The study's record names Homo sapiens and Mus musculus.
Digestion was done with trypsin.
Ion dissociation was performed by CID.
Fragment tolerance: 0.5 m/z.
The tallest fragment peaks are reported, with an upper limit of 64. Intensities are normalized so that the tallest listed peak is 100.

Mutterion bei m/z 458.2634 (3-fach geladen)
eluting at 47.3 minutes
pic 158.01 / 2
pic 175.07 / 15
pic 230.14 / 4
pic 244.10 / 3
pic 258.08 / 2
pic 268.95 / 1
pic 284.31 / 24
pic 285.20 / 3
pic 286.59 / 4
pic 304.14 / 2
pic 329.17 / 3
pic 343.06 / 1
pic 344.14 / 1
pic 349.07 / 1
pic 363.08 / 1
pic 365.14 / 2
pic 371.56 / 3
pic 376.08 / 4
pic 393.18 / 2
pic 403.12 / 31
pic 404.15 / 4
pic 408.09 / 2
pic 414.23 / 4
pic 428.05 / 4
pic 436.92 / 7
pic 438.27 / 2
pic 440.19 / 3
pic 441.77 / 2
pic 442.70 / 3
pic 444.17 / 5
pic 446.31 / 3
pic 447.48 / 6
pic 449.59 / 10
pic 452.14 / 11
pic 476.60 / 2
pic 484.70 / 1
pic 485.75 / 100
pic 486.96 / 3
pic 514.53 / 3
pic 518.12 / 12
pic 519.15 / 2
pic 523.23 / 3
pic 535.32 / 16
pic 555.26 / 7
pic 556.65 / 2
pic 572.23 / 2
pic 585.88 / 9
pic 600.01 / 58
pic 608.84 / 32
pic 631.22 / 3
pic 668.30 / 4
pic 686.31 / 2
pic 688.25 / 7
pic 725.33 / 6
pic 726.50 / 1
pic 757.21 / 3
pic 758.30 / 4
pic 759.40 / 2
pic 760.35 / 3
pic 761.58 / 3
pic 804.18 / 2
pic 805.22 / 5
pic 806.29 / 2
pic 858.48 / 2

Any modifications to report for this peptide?
Yes, as follows: a TMT 6/10/11-plex tag on the N-terminus.

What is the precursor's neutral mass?
1371.768 Da, calculated as (m/z − 1.00728) × 3.

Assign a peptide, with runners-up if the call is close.
* (+229.16)-REGLGLDVER [0.99]

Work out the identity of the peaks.
175.07 [y1]; 403.12 [y3]; 518.12 [y4]; 631.22 [y5]; 688.25 [y6]; 485.75 [b7++]; 535.32 [b8++]; 600.01 [b9++]; 158.01 [y1-NH3]; 555.26 [b3-NH3]; 668.30 [b4-NH3]; 452.14 [precursor-H2O+++]; 404.15 [y3 iso1]; 519.15 [y4 iso1]

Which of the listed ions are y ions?
y1, y3, y4, y5 and y6.

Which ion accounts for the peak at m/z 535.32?
The ion at m/z 535.32 is b8++, corresponding to the first 8 residues (REGLGLDV), charge 2+.

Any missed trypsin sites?
Missed sites: 1, after R1.